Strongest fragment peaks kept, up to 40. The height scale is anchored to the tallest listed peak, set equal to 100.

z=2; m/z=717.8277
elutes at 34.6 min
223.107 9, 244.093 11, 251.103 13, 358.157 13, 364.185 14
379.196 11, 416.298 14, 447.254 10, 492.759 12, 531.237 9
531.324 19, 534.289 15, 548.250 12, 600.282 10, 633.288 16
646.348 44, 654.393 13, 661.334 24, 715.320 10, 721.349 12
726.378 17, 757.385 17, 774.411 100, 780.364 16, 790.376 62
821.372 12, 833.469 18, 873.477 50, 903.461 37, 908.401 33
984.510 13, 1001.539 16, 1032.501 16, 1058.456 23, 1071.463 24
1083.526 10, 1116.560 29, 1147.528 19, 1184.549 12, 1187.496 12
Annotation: 633.288 y5, 821.372 y7 +TS, 908.401 y8 +S, 1071.463 y9 +Y, 1184.549 y10 +L, 251.103 b2 +SY, 364.185 b3 +L, 715.320 b6 +YST, 223.107 a2
Best match: SYLYSTSPEEMK
Conf.: 0.99
PTMs: none | Formula: C63H95N13O23S | Monoisotopic mass: 1433.6384 Da | Precursor mass error: +1.7 ppm | Matched intensity: 17% | Bond coverage: 6 of 11 | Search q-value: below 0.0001 | Neutral mass: 1433.641 Da | Order taken from the database: S1-Y2, P8-K12
Apparently also in the isolation window: KGM(+15.99)SQLELEDQVQDDLKR/3 at m/z 716.69, with 416.298 y3, 531.324 y4, 548.250 b5, 646.348 y5, 661.334 b6, 774.411 y6, 790.376 b7, 873.477 y7, 903.461 b8, 1001.539 y8, 1032.501 b9, 1116.560 y9, 1147.528 b10

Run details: Sample organism: Arabidopsis thaliana. Conditions of this sample: extract: IgG bead affinity purification, in-gel tryptic digest. Digestion protease: trypsin. The mass spectrometer was maXis.